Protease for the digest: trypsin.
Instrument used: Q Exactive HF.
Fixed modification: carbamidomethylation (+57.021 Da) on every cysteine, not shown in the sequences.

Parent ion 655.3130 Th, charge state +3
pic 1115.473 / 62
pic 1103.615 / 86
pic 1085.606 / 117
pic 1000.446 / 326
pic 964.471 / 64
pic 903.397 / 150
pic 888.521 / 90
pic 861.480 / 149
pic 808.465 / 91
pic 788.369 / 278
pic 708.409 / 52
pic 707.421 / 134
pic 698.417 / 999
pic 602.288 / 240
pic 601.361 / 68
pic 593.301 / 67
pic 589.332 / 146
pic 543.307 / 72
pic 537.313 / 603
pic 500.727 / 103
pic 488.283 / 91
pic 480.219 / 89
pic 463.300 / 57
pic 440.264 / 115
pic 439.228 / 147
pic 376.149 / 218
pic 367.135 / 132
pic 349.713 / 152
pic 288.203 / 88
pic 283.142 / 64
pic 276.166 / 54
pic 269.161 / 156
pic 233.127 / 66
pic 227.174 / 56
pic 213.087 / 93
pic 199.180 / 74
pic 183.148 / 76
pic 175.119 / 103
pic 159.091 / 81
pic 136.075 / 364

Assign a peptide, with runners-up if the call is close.
FKELAPYDPDWYYTR [confident]

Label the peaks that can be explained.
136.08 (immonium Y); 1000.45 (y7); 788.37 (y5); 602.29 (y4); 376.15 (int(PYD)); 903.40 (y6); 439.23 (y3); 589.33 (b5); 175.12 (y1); 500.73 (y7++); 159.09 (immonium W); 964.47 (b8); 1115.47 (y8); 276.17 (b2)
Likely co-fragmented peptide: DNHLLGKFDLTGIPPAPR, charge 3, m/z 654.36; its peaks: 367.14 (b3); 480.22 (b4); 537.31 (y5); 593.30 (b5); 707.42 (y7); 808.47 (y8)